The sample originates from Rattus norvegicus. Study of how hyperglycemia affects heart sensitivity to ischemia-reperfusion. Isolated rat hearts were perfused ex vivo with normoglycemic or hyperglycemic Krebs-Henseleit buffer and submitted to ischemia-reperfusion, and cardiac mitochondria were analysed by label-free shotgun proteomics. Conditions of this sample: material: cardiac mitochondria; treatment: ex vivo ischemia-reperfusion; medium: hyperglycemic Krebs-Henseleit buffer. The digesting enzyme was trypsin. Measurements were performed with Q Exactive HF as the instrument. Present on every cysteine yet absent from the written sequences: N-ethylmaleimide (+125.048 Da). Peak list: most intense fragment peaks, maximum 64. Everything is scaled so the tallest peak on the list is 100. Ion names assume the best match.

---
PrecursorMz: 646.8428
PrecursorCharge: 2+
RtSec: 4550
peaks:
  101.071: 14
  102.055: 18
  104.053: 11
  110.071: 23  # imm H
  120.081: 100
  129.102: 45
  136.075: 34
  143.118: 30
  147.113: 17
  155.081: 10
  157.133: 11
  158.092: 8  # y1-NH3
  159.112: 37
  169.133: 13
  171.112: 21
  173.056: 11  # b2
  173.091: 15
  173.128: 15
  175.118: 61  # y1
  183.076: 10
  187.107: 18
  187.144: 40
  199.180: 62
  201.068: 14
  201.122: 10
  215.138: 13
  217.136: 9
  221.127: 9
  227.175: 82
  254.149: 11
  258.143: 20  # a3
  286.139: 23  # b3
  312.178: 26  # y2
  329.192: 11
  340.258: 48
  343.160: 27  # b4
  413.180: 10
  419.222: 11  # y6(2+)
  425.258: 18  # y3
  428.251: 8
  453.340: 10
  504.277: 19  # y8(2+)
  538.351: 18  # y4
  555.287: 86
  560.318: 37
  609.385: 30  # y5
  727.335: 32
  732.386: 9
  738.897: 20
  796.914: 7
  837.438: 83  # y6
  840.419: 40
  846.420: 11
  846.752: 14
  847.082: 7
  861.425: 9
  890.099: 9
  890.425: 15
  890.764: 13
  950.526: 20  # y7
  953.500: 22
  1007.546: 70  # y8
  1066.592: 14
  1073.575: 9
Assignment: DGLGLCALIHR
Estimated confidence: 99%
Also possible: none
Modifications: only the fixed ones | Elemental formula: C56H93N17O16S | Calculated mass: 1291.6707 Da | Error: +0.3 ppm | Matched intensity: 30% | Precursor neutral mass: 1291.671 Da | Order not fixed by the main ion series: D1-G2
Likely co-fragmented peptide: LLLLIGDPEGPR, 2+, precursor 646.88. Ions: b2 227.175, y3 329.192, b3 340.258, b4 453.340, y5 555.287, y7 727.335, y8 840.419, y9 953.500, y10 1066.592